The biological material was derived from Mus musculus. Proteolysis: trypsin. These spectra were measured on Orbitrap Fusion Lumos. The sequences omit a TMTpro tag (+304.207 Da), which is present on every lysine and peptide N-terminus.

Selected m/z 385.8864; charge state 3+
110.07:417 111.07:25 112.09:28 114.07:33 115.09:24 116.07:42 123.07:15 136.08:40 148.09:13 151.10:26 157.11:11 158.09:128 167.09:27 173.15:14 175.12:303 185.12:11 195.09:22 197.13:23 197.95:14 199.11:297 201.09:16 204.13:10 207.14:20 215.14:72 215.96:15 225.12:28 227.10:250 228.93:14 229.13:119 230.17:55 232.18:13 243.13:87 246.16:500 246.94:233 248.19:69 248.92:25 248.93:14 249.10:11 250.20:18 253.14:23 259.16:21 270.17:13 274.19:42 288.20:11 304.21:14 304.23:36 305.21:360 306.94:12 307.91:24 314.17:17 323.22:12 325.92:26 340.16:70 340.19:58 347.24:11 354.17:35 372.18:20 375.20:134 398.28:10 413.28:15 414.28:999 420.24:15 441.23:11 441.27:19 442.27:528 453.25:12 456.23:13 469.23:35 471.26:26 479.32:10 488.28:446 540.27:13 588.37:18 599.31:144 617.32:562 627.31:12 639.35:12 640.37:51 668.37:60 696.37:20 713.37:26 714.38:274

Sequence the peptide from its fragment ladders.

The uncharged mass of the precursor at m/z 385.8864 (3+) is 1154.637 Da.

y-ion ladder, read starting at the C-terminus, from H2O plus a proton (19.018):
y1 175.12: +156.10 = R
y2 246.16: +71.04 = A
y3 375.20: +129.04 = E
y4 488.28: +113.08 = L/I
y5 617.32: +129.04 = E
y6 714.38: +97.06 = P
Mass difference, last y ion to MH+: 441.26 = H with the terminal +304.21

b series, reading in from the N-terminus, initial value a proton (1.007):
b1 442.27: +441.26 = H with the terminal +304.21
b3 668.37: +226.10 = possibly E + P (order not shown)

Peptide: HPELEAR | calculated mass: 1154.637 Da. The steps do not tell L from I, so the letters chosen there are not shown by the ladders.

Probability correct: 99%
Explained peaks: y1 175.12, y2 246.16, y3 375.20, y4 488.28, y5 617.32, y6 714.38, b1 442.27, b2^2+ 270.17, b3 668.37, y1-H2O 157.11, y1-NH3 158.09, y2-NH3 229.13, y4-NH3 471.26, y5-H2O 599.31, y6-H2O 696.37, a1 414.28, a3 640.37, internal PE-CO 199.11, internal EA 201.09, internal EL-CO 215.14, internal EL-H2O 225.12, internal PE 227.10, internal EL 243.13, internal LEA 314.17, internal PEL 340.19, internal ELE-H2O 354.17, internal ELE 372.18, internal PELE 469.23, internal PELEA 540.27, imm H 110.07, imm R-NH3 112.09, cleaved tag 305.21